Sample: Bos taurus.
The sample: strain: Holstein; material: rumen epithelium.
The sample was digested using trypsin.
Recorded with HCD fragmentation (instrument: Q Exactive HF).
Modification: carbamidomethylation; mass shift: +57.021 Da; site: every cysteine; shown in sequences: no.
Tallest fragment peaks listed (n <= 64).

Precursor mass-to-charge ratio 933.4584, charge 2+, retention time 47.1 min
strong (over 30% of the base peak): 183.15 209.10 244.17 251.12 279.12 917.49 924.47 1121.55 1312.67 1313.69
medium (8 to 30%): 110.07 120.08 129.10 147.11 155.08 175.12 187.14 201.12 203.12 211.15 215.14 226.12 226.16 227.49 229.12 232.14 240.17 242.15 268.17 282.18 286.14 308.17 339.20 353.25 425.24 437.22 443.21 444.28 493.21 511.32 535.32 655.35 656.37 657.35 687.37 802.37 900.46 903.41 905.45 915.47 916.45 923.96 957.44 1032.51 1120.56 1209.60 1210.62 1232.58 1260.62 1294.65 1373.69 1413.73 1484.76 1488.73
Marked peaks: 147.11 y1 +K; 917.49 y8; 1032.51 y9 +D; 1260.62 y11 +DL; 1373.69 y12 +I; 1488.73 y13 +D; 279.12 b2 +FM; 493.21 b4 +VD; 129.10 y1-H2O; 900.46 y8-NH3; 251.12 a2; 443.21 int VDID; 120.08 imm. F
Leading candidate: FMVDIDLDPGCTLNKK (prob. 0.90)
Formula: C81H132N20O26S2
Theoretical neutral mass: 1864.9063 Da
Mass error: -2.2 ppm
Explained intensity: 25%
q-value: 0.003
Protein: Threonine--tRNA ligase 1, cytoplasmic (TARS1, Q3ZBV8)
Taxon: Bos taurus
Neutral mass: 1864.902 Da